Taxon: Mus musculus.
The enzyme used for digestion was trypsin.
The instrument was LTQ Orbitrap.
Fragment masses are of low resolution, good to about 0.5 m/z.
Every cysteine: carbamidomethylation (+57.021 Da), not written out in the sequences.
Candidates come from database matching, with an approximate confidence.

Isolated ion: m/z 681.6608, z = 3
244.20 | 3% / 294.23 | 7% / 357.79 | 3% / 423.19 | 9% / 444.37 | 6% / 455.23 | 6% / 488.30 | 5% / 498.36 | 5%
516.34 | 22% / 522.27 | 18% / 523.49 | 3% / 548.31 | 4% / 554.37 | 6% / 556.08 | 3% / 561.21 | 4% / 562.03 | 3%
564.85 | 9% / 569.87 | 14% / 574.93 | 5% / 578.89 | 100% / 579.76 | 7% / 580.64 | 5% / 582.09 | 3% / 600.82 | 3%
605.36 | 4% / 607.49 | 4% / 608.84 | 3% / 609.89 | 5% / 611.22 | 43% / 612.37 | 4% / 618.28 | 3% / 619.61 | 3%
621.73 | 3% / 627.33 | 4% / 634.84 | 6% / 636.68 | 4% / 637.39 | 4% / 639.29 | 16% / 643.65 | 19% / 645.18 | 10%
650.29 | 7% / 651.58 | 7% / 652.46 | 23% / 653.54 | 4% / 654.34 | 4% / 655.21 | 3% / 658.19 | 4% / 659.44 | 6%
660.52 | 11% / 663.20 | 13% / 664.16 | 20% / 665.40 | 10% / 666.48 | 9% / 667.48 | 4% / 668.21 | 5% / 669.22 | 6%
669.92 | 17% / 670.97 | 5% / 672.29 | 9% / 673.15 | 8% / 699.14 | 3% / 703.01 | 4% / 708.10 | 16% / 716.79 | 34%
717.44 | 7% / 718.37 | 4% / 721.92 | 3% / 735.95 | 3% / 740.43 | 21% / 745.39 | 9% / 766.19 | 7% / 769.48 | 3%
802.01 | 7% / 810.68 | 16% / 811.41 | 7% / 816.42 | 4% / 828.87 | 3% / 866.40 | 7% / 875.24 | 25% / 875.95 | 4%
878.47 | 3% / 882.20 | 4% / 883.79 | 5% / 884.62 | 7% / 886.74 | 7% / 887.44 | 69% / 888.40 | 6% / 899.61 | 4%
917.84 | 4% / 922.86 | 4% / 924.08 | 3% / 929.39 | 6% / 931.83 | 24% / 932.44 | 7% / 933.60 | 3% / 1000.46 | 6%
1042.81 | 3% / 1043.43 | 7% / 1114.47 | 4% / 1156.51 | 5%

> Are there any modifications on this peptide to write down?
Yes, a heavy SILAC label on R17.

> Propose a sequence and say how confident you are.
NHQSVAEYNIFEGMELR(+6) - high, 99%

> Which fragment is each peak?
{"294.23": "y(2)", "423.19": "y(3)", "522.27": "b(9)^2+", "554.37": "y(4)", "569.87": "b(10)-18^2+", "578.89": "b(10)^2+", "611.22": "y(5)", "612.37": "y(5) M+1", "637.39": "b(6)", "639.29": "y(10)^2+", "652.46": "b(11)^2+", "716.79": "b(12)^2+", "740.43": "y(6)", "745.39": "b(13)^2+", "766.19": "b(7)", "810.68": "b(14)^2+", "875.24": "b(15)^2+", "887.44": "y(7)", "888.40": "y(7) M+1", "929.39": "b(8)", "931.83": "b(16)^2+", "1000.46": "y(8)", "1043.43": "b(9)", "1114.47": "y(9)", "1156.51": "b(10)"}

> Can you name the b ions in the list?
b6, b7, b8, b9, b10, b11, b12, b13, b14, b15 and b16.

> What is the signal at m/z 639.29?
m/z 639.29: y(10)^2+, the last 10 residues (YNIFEGMELR), charge 2+.

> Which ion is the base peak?
The peak at m/z 578.89 is the ion b(10)^2+, which here means the first 10 residues (NHQSVAEYNI), charge 2+.